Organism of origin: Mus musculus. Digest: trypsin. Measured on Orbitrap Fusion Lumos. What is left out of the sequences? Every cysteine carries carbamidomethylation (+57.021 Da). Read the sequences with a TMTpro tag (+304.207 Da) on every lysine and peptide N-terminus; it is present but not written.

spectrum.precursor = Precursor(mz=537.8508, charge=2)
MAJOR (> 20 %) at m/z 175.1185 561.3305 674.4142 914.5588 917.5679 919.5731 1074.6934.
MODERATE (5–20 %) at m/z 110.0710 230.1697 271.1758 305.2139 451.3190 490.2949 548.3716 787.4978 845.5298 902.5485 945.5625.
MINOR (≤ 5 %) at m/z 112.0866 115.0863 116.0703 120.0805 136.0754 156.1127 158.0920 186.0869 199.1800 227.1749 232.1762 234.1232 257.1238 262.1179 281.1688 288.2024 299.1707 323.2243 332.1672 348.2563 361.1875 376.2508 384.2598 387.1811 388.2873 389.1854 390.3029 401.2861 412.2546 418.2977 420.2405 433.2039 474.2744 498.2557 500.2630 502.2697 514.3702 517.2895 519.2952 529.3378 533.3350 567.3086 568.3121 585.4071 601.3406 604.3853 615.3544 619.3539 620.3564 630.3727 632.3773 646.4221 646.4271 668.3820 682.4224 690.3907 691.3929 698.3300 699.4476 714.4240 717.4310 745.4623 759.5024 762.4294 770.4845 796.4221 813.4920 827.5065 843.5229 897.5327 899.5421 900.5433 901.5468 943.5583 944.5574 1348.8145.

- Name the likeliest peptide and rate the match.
  ANALLIR
Certainty: probable, 90%
Not ruled out: ANAIIIR (outside chance, 5%)

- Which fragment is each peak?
  112.0866 immonium R-NH3; 158.0920 y1-NH3; 175.1185 y1; 271.1758 y2-NH3; 288.2024 y2; 299.1707 int NAL; 305.2139 intact tag; 348.2563 a1; 376.2508 b1; 384.2598 y3-NH3; 401.2861 y3; 412.2546 int NALL; 490.2949 b2; 514.3702 y4; 529.3378 parent-NH3^2; 533.3350 a3; 561.3305 b3; 585.4071 y5; 646.4221 a4; 674.4142 b4; 682.4224 y6-NH3; 699.4476 y6; 759.5024 a5; 787.4978 b5; 1074.6934 parent

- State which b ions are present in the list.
  b1, b2, b3, b4 and b5.

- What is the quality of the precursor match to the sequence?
  Calculation gives m/z 537.8514, hence an error of -1.0 ppm.